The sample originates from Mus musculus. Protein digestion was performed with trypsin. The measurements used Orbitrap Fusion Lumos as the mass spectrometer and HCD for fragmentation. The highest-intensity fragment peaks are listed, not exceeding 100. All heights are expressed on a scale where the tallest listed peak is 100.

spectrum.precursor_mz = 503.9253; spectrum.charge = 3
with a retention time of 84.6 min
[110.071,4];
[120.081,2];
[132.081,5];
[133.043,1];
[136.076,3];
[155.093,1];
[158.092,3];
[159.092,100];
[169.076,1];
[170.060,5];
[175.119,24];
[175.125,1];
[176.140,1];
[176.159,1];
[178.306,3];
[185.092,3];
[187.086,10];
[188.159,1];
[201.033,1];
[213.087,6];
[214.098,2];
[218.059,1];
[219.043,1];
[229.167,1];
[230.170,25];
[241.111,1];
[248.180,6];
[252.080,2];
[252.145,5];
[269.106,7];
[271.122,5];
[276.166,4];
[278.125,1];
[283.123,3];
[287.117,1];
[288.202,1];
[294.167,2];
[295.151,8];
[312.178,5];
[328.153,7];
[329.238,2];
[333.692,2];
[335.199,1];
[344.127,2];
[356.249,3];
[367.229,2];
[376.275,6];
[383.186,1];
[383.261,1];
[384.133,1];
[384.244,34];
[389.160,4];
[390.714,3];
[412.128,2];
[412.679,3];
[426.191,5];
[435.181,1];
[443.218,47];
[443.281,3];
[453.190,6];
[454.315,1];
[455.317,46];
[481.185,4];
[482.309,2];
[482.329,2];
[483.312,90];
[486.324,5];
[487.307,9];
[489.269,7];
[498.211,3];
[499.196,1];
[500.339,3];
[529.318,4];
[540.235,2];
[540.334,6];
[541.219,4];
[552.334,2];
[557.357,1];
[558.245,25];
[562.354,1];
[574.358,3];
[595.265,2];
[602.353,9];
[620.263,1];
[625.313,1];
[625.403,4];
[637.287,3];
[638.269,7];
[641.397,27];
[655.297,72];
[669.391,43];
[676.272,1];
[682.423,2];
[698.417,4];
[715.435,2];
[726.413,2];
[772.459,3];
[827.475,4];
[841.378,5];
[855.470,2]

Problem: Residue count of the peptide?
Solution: Length: 10 residues.

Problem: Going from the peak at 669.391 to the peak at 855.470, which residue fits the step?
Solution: The separation is 186.079, consistent with tryptophan (W) at residue mass 186.079.

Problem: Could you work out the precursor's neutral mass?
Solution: The neutral mass is 1508.754 Da, from (m/z − 1.00728) × 3.

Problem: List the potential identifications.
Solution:
1) [TMT6plex]-PGVWWPDMHR [99%]

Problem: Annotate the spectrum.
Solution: {"imm(H)": 110.071, "y1-NH3": 158.092, "imm(W)": 159.092, "y1": 175.119, "int. PD-CO": 185.092, "int. PD": 213.087, "tag ion": 230.170, "int. MH-CO": 241.111, "int. MH": 269.106, "y2-H2O": 294.167, "y2-NH3": 295.151, "y2": 312.178, "y5 2+": 328.153, "int. PDM": 344.127, "a2": 356.249, "int. DMH": 384.133, "b2": 384.244, "y6-NH3 2+": 412.679, "y3-NH3": 426.191, "y3": 443.218, "a3": 455.317, "int. PDMH": 481.185, "b3": 483.312, "y4-H2O": 540.235, "y4-NH3": 541.219, "y4": 558.245, "y5-H2O": 637.287, "y5-NH3": 638.269, "a4": 641.397, "y5": 655.297, "b4": 669.391, "a5": 827.475, "y6": 841.378, "b5": 855.470}

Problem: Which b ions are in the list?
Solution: b2, b3, b4 and b5.

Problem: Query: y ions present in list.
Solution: y1, y2, y3, y4, y5 and y6.